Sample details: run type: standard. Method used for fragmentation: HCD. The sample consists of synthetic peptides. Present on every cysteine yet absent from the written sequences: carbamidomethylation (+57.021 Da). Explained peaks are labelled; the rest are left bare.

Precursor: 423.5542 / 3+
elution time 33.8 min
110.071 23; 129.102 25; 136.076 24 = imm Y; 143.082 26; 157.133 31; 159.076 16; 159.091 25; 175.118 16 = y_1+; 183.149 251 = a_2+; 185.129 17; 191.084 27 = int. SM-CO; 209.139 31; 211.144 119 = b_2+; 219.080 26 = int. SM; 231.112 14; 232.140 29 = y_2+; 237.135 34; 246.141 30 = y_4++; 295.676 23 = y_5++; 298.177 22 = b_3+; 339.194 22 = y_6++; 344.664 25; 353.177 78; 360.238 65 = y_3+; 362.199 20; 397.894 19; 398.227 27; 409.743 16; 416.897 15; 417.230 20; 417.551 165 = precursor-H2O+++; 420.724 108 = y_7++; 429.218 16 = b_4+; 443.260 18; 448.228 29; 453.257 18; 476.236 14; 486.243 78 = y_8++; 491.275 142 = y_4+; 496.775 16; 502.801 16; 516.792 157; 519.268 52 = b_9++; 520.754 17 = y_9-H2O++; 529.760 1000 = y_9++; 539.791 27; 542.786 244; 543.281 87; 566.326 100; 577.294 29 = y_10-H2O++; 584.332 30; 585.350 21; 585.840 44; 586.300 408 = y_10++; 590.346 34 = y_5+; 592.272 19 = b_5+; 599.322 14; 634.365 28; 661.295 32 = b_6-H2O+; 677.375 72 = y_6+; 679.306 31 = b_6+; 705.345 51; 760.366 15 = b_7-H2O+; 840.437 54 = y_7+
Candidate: PLSMYSVMKGR (99%)
PTMs: none; Chemical formula: C55H93N15O15S2; Calculated mass: 1267.6417 Da; Mass error: -0.7 ppm; Matched intensity: 68%; Bond coverage: 10 of 10; Measured neutral mass: 1267.641 Da; Order not fixed by the main ion series: none